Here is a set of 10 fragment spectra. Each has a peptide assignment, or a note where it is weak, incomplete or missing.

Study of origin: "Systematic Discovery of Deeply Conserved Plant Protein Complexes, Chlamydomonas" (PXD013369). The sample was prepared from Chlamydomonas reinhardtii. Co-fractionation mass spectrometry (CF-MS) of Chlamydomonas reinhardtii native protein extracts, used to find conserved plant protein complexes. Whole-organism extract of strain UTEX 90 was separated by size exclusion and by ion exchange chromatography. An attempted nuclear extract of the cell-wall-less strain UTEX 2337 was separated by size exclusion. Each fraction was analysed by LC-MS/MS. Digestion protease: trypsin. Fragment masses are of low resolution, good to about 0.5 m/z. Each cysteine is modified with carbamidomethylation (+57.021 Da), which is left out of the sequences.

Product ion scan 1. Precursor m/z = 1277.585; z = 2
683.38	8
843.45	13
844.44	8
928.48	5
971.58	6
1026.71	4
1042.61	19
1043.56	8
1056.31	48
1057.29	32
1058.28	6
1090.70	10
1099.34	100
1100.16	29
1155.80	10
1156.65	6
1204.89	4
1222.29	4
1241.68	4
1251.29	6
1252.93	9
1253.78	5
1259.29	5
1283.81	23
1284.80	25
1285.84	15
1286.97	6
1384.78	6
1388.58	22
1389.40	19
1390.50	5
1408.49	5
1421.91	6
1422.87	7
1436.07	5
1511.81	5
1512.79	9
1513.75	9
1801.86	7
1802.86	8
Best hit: WGIPGGAICEGADNIAQCPRPWQ picked at isotope +1
Estimated confidence: 90%
Chemical formula: C111H165N33O33S2
Protein: EGF-like domain-containing protein (CHLRE_05g233450v5, A0A2K3DRS9)
Taxon: Chlamydomonas reinhardtii
Measured neutral mass: 2553.155 Da (M+1 peak)
Interpreted peaks: y5 (683.38); y6 (843.45); y6 isotope (844.44); y7 (971.58); y8 (1042.61); y8 isotope (1043.56); y20(2+) (1099.34); y9 or y21(2+) (1155.80); b13 (1284.80); b13 isotope (1285.84); y11 (1384.78); b15 (1511.81); y13 (1512.79); y13 isotope (1513.75); y15 (1801.86); y15 isotope (1802.86)

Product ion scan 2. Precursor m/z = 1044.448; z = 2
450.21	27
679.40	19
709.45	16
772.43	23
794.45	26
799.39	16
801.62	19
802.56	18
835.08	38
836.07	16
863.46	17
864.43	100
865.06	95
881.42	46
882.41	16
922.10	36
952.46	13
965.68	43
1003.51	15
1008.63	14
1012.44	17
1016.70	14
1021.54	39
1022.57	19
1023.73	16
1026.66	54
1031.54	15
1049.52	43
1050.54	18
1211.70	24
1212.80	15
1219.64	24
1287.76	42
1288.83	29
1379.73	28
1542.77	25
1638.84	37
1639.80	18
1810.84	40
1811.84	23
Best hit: SASN[+0.9840]GKYCGIPSSNVDGDMK
Estimated confidence: 98%
Chemical formula: C84H134N24O34S2
Protein: Uncharacterized protein (CHLRE_09g406600v5, A8J7S1)
Taxon: Chlamydomonas reinhardtii
Measured neutral mass: 2086.881 Da
Interpreted peaks: y4 (450.21); b7 (709.45); y16(2+) (864.43); y17(2+) (922.10); y9 (952.46); y18(2+) (965.68); b10-18 (1021.54); y10-18 (1031.54); y10 (1049.52); y10 isotope (1050.54); y12 (1219.64); y13 (1379.73); y14 (1542.77); b16 (1638.84); b16 isotope (1639.80); b18 (1810.84); b18 isotope (1811.84)

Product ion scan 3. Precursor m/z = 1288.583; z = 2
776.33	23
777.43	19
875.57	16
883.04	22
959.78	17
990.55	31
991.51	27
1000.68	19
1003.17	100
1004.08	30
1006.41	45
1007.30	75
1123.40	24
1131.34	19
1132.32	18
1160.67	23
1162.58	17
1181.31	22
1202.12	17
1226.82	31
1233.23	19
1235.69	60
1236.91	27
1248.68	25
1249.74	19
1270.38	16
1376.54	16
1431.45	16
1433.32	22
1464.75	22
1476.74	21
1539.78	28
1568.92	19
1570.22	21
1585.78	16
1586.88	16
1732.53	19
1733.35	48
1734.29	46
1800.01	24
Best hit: TLVQEPGQEESESGLDVEVDEER picked at isotope +2
Estimated confidence: 70%
Other candidates: TLVQEPGQ[+0.9840]EESESGLDVEVDEER picked at isotope +1, probability 15%
Deamidation and a 13C precursor both add about 1 Da.
Protein: Snurportin-1 (CHLRE_16g666000v5, A0A2K3CTV5)
Taxon: Chlamydomonas reinhardtii
Measured neutral mass: 2575.151 Da (M+2 peak)
Interpreted peaks (top candidate): y6 (776.33); y7 (875.57); y8 (990.55); y20(2+) (1131.34); y10 (1160.67); y12 (1376.54)

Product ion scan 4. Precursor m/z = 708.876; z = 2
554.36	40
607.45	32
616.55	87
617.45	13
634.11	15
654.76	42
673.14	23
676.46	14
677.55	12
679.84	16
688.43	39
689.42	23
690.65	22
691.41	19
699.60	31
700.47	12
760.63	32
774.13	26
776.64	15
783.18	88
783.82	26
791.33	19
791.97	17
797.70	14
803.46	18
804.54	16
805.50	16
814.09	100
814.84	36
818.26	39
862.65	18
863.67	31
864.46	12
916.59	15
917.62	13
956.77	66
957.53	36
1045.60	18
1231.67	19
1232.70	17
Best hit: AIGEELDWINKK picked at isotope +1
Estimated confidence: 99%
Chemical formula: C64H102N16O20
Protein: ABC transporter domain-containing protein (CHLRE_07g335400v5, A8JCJ9)
Taxon: Chlamydomonas reinhardtii
Measured neutral mass: 1415.737 Da (M+1 peak)
Interpreted peaks: y10(2+) (616.55); y11(2+) (673.14); y5 (688.43); y5 isotope (689.42); p-18(2+) (699.60); y6 (803.46); y7 (916.59); y8 (1045.60); y10 (1231.67); y10 isotope (1232.70)

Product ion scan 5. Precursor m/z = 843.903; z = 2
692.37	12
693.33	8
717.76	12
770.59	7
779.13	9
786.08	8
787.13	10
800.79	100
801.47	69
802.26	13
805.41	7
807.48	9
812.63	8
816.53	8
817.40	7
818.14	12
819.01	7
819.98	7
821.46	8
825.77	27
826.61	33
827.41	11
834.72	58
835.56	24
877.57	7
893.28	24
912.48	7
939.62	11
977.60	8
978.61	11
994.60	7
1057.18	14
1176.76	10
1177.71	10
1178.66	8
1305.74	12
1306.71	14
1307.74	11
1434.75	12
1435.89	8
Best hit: NHKEAQTAINEMNGK picked at isotope +2
Estimated confidence: 40%
Other candidates: NHKEAQ[+0.9840]TAINEMNGK picked at isotope +1, probability 30%; NHKEAQTAINEMN[+0.9840]GK picked at isotope +1, probability 20%
Deamidation and a 13C precursor both add about 1 Da.
Protein: RNA-binding protein 8A (CHLRE_12g526750v5, A8J5G1)
Taxon: Chlamydomonas reinhardtii
Measured neutral mass: 1685.791 Da (M+2 peak)
Interpreted peaks (top candidate): y6 (692.37); y13(2+) (717.76); y14(2+) (786.08); y7 (805.41); y9 (977.60); y11 (1176.76); y12 (1305.74)

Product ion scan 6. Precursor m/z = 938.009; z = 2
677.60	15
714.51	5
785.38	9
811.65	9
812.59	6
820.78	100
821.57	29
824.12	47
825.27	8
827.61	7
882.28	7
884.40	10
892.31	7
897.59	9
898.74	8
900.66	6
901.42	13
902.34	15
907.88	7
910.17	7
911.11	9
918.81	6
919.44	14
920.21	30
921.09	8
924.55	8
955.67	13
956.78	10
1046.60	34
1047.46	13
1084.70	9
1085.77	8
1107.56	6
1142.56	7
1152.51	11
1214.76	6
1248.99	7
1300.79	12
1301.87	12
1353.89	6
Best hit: SFPELSEEGALEIVIIK picked at isotope +1
Estimated confidence: 90%
Chemical formula: C86H140N18O28
Protein: Porphobilinogen deaminase, chloroplastic (CHLRE_16g663900v5, A8JFB1)
Taxon: Chlamydomonas reinhardtii
Measured neutral mass: 1874.003 Da (M+1 peak)
Interpreted peaks: y6 (714.51); y15-18(2+) (811.65); y15(2+) (820.78); y7 (827.61); b8-18 (901.42); b8 (919.44); y9 (955.67); y9 isotope (956.78); y10 (1084.70); y10 isotope (1085.77); b11-18 (1142.56); y12 (1300.79); y12 isotope (1301.87)

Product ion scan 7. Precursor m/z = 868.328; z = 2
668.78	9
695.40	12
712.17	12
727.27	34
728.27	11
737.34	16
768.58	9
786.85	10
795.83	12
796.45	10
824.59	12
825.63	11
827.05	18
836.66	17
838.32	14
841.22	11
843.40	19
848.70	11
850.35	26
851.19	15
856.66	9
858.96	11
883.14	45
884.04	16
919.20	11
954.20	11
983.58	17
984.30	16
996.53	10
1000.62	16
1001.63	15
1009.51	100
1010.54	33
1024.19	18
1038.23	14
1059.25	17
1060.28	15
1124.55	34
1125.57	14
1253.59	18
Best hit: MMGYEDPGCLEM[+15.9949]MR
Estimated confidence: 50%
Other candidates: MMGYEDPGCLEMM[+15.9949]R, probability 35%
Positional isomers that this scan does not fully resolve.
Protein: Citrate synthase (CHLRE_12g514750v5, A8JHC9)
Taxon: Chlamydomonas reinhardtii
Measured neutral mass: 1734.641 Da
Interpreted peaks (top candidate): y5 (695.40); b6 (727.27); b6 isotope (728.27); y12(2+) (737.34); y8 (1009.51); y8 isotope (1010.54); y9 (1124.55); y9 isotope (1125.57); y10 (1253.59)

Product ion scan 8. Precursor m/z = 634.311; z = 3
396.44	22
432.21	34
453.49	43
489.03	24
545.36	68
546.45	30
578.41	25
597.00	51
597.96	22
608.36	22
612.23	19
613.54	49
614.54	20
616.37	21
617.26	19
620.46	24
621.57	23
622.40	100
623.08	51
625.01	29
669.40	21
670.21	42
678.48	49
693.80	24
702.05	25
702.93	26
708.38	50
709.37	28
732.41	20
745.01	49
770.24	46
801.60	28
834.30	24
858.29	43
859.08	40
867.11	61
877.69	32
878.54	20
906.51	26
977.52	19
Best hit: KSPAIYDMANTYIQER picked at isotope +1
Estimated confidence: 99%
Chemical formula: C83H130N22O27S
Protein: O-fucosyltransferase family protein (CHLRE_13g588850v5, A8HV07)
Taxon: Chlamydomonas reinhardtii
Measured neutral mass: 1899.911 Da (M+1 peak)
Interpreted peaks: y3 (432.21); y4 (545.36); b11(2+) (597.00); b12-18(2+) (669.40); b12(2+) (678.48); y5 (708.38); y5 isotope (709.37); b8 (906.51); b9 (977.52)

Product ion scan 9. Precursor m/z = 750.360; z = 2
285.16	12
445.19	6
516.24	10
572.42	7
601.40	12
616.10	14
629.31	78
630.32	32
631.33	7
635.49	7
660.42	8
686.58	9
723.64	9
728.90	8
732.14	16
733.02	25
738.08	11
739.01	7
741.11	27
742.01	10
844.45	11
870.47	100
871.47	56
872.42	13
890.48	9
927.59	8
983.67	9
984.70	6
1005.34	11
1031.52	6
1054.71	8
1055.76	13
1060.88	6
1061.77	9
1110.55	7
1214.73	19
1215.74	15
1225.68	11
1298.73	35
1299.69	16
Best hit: FHCALPGGSPGTAAR picked at isotope +1
Estimated confidence: 90%
Chemical formula: C64H99N21O19S
Protein: Snurportin-1 (CHLRE_16g666000v5, A0A2K3CTV5)
Taxon: Chlamydomonas reinhardtii
Measured neutral mass: 1498.705 Da (M+1 peak)
Interpreted peaks: b2 (285.16); b3 (445.19); b4 (516.24); y6 (572.42); a5 (601.40); b5 (629.31); b5 isotope (630.32); p-18(2+) (741.11); y10 (870.47); y10 isotope (871.47); b9 (927.59); y11 (983.67); y11 isotope (984.70); y12 (1054.71); y13 (1214.73); y13 isotope (1215.74)

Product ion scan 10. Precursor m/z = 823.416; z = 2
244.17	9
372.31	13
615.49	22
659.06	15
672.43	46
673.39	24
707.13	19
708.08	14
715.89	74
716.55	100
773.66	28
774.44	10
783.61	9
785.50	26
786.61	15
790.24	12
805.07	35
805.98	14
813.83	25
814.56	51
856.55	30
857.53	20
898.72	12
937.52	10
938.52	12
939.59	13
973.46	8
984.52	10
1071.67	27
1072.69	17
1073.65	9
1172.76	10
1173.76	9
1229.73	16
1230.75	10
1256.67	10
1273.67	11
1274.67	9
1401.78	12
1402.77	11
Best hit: VDNSGTSQALGGWKPK picked at isotope +1
Estimated confidence: 99%
Chemical formula: C71H113N21O24
Protein: NAD(P)-binding domain-containing protein (CHLRE_13g608000v5, A0A2K3D1L4)
Taxon: Chlamydomonas reinhardtii
Measured neutral mass: 1644.817 Da (M+1 peak)
Interpreted peaks: y2 (244.17); y3 (372.31); y5 or y12(2+) (615.49); y13(2+) (659.06); y6 (672.43); y6 isotope (673.39); y14(2+) (715.89); y15(2+) (773.66); y7 (785.50); y7 isotope (786.61); p-18(2+) (813.83); y8 (856.55); y8 isotope (857.53); b10 (973.46); y9 (984.52); y10 (1071.67); y10 isotope (1072.69); y11 (1172.76); y11 isotope (1173.76); y12 (1229.73); y12 isotope (1230.75); b13-17 (1256.67); b13 (1273.67); b13 isotope (1274.67); b14 (1401.78); b14 isotope (1402.77)